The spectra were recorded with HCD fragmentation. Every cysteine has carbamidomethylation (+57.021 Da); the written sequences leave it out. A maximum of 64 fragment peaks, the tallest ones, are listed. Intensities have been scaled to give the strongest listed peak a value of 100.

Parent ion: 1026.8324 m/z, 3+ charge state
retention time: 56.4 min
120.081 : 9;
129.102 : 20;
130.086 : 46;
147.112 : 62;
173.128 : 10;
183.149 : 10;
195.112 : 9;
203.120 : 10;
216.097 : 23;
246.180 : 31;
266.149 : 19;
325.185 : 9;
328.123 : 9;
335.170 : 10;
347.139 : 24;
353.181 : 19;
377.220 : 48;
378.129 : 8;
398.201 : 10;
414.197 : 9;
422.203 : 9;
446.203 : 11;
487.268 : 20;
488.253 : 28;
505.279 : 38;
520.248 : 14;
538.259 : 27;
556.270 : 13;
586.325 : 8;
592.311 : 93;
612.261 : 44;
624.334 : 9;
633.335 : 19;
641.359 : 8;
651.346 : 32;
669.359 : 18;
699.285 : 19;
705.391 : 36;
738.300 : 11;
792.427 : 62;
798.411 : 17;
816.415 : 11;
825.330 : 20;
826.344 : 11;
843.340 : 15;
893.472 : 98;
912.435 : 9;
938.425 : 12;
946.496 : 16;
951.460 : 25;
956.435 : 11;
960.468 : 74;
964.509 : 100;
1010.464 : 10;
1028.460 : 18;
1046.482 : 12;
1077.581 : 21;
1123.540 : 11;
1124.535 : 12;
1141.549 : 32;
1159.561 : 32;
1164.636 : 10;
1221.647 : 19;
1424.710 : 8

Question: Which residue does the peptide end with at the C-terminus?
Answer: Lysine, K.

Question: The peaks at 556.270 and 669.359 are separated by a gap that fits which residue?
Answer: The residue mass of leucine or isoleucine (L/I) is 113.084, which matches the gap of 113.089.

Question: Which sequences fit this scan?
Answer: SGSGGPLLFDDLPPASSGDSGSLATSISQMVK (very strong)

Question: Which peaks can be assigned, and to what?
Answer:
120.081  imm. F
129.102  y1-18
130.086  y1-17
147.112  y1
195.112  PP internal
216.097  SQ internal
246.180  y2
266.149  PPA internal
325.185  GGPL internal
328.123  b5-18
347.139  SQM internal
353.181  PPAS internal
377.220  y3
378.129  FDD internal
446.203  SQMV internal
487.268  y4-18
488.253  y4-17
505.279  y4
538.259  b7-18
556.270  b7
586.325  PLLFD internal
592.311  y5
641.359  a8
651.346  b8-18
669.359  b8
705.391  y6
792.427  y7
798.411  b9-18
816.415  b9
893.472  y8
946.496  y9-18
951.460  y20-18^2+
960.468  y20^2+
964.509  y9
1028.460  b11-18
1046.482  b11
1141.549  b12-18
1159.561  b12
1221.647  y12
1424.710  b15

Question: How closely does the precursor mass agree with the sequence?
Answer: That is an error of -3.6 ppm, since the calculated m/z is 1026.8360.

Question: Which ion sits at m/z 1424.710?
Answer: The signal at m/z 1424.710 is annotated b15: the first 15 residues (SGSGGPLLFDDLPPA), charge 1+.

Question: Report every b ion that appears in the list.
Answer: b7, b8, b9, b11, b12 and b15.